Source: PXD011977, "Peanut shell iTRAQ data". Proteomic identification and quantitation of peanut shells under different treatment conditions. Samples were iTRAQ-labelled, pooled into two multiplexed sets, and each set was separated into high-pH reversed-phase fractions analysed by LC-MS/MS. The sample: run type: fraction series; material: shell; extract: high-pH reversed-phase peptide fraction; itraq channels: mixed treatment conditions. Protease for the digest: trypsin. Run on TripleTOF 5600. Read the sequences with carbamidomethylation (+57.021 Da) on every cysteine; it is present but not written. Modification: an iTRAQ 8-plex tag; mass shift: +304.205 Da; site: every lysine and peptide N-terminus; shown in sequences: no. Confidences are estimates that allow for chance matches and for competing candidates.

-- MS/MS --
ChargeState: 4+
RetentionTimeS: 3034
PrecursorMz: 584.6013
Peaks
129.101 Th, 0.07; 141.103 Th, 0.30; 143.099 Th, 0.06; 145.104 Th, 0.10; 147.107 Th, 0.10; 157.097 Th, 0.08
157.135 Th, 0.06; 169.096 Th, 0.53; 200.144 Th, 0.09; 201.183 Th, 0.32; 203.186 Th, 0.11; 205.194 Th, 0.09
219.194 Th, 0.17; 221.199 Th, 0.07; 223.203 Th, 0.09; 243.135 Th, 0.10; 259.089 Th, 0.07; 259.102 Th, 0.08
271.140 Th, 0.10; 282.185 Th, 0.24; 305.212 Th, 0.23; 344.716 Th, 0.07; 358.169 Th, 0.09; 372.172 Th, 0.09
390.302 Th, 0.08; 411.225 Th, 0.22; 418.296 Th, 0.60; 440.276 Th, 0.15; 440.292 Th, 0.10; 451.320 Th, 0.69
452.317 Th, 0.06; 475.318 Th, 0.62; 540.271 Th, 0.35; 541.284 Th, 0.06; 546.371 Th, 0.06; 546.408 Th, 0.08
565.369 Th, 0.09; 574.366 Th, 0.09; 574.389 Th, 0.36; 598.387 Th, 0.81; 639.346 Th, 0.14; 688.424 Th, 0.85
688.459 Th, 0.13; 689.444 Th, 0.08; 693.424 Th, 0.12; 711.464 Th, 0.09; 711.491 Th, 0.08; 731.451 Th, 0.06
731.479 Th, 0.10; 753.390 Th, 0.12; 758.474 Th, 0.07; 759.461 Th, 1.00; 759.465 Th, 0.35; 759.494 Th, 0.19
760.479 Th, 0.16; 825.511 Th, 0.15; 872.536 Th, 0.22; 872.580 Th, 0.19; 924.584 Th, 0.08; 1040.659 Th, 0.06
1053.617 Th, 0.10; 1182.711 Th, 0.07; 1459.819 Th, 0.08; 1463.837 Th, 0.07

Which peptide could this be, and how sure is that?
IGVNAIPAIEEVNIFK
Conf.: high

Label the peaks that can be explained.
b4 688.424; y2 598.387; y1 451.320; b2 475.318; b1 418.296; internal PA 169.096; b3 574.389; b5 759.465; internal PA-CO 141.103; intact tag 305.212; b6 872.536; internal PAIE 411.225; y4 825.511; internal IE 243.135; y6 1053.617; internal GVN 271.140; y3 711.464; y5 924.584; internal GV 157.097; a1 390.302; y10 1463.837; internal GV-CO 129.101; b8 1040.659